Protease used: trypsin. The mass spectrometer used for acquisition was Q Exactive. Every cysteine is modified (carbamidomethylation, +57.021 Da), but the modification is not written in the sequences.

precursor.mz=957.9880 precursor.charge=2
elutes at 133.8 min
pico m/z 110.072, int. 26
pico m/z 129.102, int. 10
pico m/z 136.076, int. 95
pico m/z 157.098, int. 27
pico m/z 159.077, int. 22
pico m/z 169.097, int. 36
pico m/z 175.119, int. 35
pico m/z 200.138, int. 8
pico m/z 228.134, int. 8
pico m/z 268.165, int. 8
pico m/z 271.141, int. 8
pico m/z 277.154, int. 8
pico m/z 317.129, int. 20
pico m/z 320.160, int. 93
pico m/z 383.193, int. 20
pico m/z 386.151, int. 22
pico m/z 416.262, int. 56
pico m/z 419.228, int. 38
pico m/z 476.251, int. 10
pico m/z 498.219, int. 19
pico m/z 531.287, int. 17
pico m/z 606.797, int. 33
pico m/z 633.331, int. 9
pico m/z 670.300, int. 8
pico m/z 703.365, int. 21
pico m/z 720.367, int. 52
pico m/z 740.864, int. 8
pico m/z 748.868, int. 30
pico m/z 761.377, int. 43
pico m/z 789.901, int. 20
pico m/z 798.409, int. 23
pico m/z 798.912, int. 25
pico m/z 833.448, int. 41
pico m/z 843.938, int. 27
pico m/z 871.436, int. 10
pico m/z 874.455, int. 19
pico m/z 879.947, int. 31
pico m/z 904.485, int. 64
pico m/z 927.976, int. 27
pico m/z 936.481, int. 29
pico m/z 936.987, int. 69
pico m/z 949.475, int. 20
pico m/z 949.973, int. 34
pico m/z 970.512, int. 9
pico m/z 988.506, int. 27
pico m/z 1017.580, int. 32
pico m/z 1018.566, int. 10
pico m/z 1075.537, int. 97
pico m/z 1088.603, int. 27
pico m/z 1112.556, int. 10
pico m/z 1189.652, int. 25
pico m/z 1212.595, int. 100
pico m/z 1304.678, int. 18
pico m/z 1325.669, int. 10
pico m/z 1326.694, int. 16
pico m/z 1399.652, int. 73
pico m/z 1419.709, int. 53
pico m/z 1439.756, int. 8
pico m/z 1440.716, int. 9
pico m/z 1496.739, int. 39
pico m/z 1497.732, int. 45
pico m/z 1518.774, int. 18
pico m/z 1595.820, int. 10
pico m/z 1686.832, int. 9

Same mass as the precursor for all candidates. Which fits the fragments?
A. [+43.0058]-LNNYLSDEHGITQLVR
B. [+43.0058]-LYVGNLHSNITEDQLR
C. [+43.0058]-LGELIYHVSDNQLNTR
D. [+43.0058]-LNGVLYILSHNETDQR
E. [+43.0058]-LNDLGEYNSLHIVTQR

[+43.0058]-LYVGNLHSNITEDQLR, listed as B.

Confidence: 90%
Assignments: 110.072 [imm. H] | 129.102 [a1] | 136.076 [imm. Y] | 157.098 [b1] | 175.119 [y1] | 200.138 [internal NL-CO] | 228.134 [internal NL] | 271.141 [internal VGN] | 320.160 [b2] | 416.262 [y3] | 419.228 [b3] | 476.251 [b4] | 531.287 [y4] | 606.797 [y10^2] | 703.365 [b6] | 720.367 [y12^2] | 748.868 [y13^2] | 761.377 [y6] | 789.901 [y14-NH3^2] | 798.409 [y14^2] | 798.912 [y14^2+i] | 871.436 [y15-NH3^2] | 874.455 [y7] | 879.947 [y15^2] | 949.475 [precursor-NH3^2] | 949.973 [precursor-NH3^2+i] | 970.512 [y8-H2O] | 988.506 [y8] | 1075.537 [y9] | 1212.595 [y10] | 1325.669 [y11] | 1496.739 [y13] | 1497.732 [y13+i] | 1595.820 [y14]